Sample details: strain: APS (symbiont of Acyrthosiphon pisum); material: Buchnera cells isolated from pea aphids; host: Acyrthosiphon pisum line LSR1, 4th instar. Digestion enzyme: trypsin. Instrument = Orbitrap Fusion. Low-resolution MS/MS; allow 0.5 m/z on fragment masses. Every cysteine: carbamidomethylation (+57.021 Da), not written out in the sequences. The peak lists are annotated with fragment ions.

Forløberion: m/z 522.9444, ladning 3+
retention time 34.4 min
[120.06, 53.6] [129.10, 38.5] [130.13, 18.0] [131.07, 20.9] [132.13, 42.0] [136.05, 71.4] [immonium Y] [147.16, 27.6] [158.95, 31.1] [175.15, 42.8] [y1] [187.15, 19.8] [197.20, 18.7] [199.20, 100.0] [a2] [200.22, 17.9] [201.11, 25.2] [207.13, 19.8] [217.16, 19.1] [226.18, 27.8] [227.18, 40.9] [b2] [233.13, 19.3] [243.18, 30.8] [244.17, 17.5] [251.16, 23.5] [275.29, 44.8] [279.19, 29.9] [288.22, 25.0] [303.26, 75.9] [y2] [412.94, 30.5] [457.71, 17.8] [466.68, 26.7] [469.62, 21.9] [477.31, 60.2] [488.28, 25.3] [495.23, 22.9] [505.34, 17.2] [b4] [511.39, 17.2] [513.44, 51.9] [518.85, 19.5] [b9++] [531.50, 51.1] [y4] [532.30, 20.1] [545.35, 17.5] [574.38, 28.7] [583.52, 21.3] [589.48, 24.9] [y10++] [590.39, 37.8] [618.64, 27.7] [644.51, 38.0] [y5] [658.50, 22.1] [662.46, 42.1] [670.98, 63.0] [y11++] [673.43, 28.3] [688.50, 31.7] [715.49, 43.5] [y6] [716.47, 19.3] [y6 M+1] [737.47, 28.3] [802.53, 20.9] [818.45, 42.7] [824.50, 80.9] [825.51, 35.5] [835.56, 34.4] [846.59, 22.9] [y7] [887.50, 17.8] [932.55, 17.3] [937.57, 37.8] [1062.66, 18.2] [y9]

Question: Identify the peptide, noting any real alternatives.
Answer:
  LLYDTDMAIIDKR 99%

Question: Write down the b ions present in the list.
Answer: b2, b4 and b9.

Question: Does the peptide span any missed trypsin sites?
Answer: It contains 1, located after K12.

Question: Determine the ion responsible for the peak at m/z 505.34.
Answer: The annotation at m/z 505.34 is b4, which stands for the first 4 residues (LLYD), charge 1+.

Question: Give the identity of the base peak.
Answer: It is a2 at m/z 199.20: the first 2 residues (LL), charge 1+, minus CO.